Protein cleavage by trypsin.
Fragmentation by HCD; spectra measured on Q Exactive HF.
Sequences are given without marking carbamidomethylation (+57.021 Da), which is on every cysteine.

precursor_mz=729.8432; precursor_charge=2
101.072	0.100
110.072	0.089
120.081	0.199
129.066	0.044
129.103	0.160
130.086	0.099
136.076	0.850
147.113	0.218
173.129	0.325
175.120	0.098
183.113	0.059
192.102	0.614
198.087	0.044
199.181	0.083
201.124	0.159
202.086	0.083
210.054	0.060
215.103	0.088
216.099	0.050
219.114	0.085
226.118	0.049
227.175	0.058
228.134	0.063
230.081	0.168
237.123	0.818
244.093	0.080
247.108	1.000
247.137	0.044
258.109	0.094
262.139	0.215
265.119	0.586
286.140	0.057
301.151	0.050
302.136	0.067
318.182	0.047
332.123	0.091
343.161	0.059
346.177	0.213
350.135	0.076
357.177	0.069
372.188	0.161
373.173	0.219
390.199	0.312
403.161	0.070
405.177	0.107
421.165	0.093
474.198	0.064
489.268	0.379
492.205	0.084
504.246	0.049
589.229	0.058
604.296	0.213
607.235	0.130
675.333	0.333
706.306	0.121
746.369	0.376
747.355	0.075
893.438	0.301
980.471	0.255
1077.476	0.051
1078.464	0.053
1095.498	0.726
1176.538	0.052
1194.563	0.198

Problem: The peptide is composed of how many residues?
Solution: Residue count: 13.

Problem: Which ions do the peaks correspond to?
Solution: 247.108 = b2-H2O | 136.076 = Y immonium | 237.123 = a2 | 1095.498 = y10 | 265.119 = b2 | 489.268 = y4 | 746.369 = y7 | 675.333 = y6 | 173.129 = internal TV-CO | 390.199 = y3 | 893.438 = y8 | 980.471 = y9 | 373.173 = y3-NH3 | 147.113 = y1 | 262.139 = y2 | 346.177 = b3-H2O | 604.296 = y5 | 120.081 = F immonium | 1194.563 = y11 | 372.188 = y3-H2O | 129.103 = y1-H2O | 201.124 = internal TV | 405.177 = internal FAAD | 101.072 = Q immonium | 130.086 = y1-NH3 | 258.109 = internal AAD | 332.123 = internal N[Deamidated]SF-H2O | 215.103 = internal VN[Deamidated] | 219.114 = internal FA | 244.093 = internal QD | 350.135 = internal N[Deamidated]SF | 357.177 = internal AADV | 302.136 = internal VN[Deamidated]S | 228.134 = internal VQ | 343.161 = internal DVQ | 183.113 = internal TV-H2O | 286.140 = internal ADV | 1078.464 = y10-NH3 | 216.099 = internal QD-CO

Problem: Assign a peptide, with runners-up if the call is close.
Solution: YTVN[Deamidated]SFAADVQDK
Assignment confidence: firm

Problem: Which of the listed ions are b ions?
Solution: b2.